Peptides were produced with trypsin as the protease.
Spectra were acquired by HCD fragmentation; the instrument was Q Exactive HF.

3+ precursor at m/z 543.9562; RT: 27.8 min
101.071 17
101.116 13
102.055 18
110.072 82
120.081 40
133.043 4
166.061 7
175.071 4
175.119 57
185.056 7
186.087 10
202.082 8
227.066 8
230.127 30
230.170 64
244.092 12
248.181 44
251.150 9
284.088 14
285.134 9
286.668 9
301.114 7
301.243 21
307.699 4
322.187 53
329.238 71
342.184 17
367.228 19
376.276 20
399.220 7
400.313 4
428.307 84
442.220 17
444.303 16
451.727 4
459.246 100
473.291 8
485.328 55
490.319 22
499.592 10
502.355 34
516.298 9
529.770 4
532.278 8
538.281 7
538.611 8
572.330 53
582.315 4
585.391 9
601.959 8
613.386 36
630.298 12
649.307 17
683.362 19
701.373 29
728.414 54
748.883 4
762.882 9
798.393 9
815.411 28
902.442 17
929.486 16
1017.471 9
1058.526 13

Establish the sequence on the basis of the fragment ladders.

A precursor at m/z 543.9562 with charge 3+ means a neutral mass of 1628.847 Da.

y ladder (C-terminus first), start = water + proton (19.018):
y1 175.119: +156.101 = R
y2 322.187: +147.068 = F
y3 459.246: +137.059 = H
y4 572.330: +113.084 = L/I
y5 701.373: +129.043 = E
y6 815.411: +114.038 = N
y7 902.442: +87.031 = S
y8 1017.471: +115.029 = D
MH+ exceeds the last y ion by 612.38, corresponding to a stretch that the mass alone does not identify

b series (read from the N-terminus; start 1.007, a proton):
b1 329.238: +328.231 = V with the terminal +229.16
b2 428.307: +99.069 = V
b3 485.328: +57.021 = G
b4 613.386: +128.058 = Q
b5 728.414: +115.028 = D
b7 929.486: +201.072 = a gap consistent with N + S
b8 1058.526: +129.040 = E

Answer: the peptide is (tmt)-VVGQDSNEIHFR, with calculated mass 1628.847 Da. The ladders do not distinguish L from I.

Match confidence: 99%
Fragment assignments:
  459.25 y3
  428.31 b2
  110.07 immonium H
  329.24 b1
  230.17 whole tag
  175.12 y1
  485.33 b3
  728.41 b5
  572.33 y4
  322.19 y2
  120.08 immonium F
  613.39 b4
  230.13 y3^2
  701.37 y5
  815.41 y6
  301.24 a1
  683.36 y5-H2O
  102.06 immonium E
  442.22 y3-NH3
  101.07 immonium Q
  902.44 y7
  342.18 y5-H2O^2
  929.49 b7
  1058.53 b8
  244.09 internal QD
  186.09 internal GQ
  798.39 y6-NH3
  286.67 y4^2
  585.39 a4
  1017.47 y8
  251.15 internal IH
  285.13 internal HF
  202.08 internal SN
  538.61 p-NH3^3 isotope
  538.28 p-NH3^3
  301.11 internal GQD
  451.73 y7^2
  400.31 a2